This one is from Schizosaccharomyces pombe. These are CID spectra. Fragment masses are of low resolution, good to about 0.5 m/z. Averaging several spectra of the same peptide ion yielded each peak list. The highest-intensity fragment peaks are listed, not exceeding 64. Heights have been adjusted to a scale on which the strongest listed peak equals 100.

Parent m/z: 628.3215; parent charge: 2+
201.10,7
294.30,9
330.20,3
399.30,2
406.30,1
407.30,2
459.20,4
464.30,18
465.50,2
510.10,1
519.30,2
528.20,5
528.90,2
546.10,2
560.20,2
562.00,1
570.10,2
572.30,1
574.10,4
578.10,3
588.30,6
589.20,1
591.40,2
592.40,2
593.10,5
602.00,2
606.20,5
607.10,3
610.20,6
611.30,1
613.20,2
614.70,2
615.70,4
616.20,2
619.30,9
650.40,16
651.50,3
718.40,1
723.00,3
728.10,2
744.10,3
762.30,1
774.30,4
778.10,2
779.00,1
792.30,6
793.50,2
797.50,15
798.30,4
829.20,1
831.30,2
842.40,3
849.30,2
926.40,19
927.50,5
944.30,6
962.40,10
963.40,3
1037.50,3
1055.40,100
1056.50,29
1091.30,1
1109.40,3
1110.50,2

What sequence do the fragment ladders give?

Precursor (2+) at m/z 628.3215: neutral mass 1254.628 Da.

y series, read from the C-terminus, starting from water plus a proton (19.018):
y2 294.30: +275.28 = possibly F + K/Q, or K/Q + M(+15.99) (order not shown)
y3 407.30: +113.00 = L/I
y4 464.30: +57.00 = G
y5 650.40: +186.10 = W
y6 797.50: +147.10 = F
y7 926.40: +128.90 = E
y8 1055.40: +129.00 = E
Remainder from the last y ion to MH+: 200.24 = possibly A + E, or C + P, or L/I + S, or T + V (order not shown)

We read the b series from the N-terminus, starting from a proton (1.007):
b2 201.10: +200.09 = possibly A + E, or C + P, or L/I + S, or T + V (order not shown)
b3 330.20: +129.10 = E
b4 459.20: +129.00 = E
b5 606.20: +147.00 = F
b6 792.30: +186.10 = W
b8 962.40: +170.10 = possibly A + V, or G + L/I (order not shown)
b9 1109.40: +147.00 = F
Last b ion to whole peptide (MH+, less water): 128.23 = K/Q

The steps fix [gap 200.09]EEFWGLF(K/Q), where a mass stands for residues that they leave open. Mass does not tell L from I, so L stands for either.

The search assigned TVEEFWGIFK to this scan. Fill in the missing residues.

TV weighs 200.116, for the gap of 200.09.
Calculated mass 1254.628 Da; observed 1254.628 Da.

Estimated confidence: confident, 99%
Interpreted peaks:
294.30 → y2
407.30 → y3
464.30 → y4
650.40 → y5
797.50 → y6
926.40 → y7
1055.40 → y8
528.20 → y8^2
201.10 → b2
330.20 → b3
459.20 → b4
606.20 → b5
792.30 → b6
962.40 → b8
1109.40 → b9
1037.50 → y8-H2O
588.30 → b5-H2O
774.30 → b6-H2O
831.30 → b7-H2O
944.30 → b8-H2O
619.30 → p-H2O^2
589.20 → b5-H2O M+1
651.50 → y5 M+1
927.50 → y7 M+1
963.40 → b8 M+1
1056.50 → y8 M+1
1110.50 → b9 M+1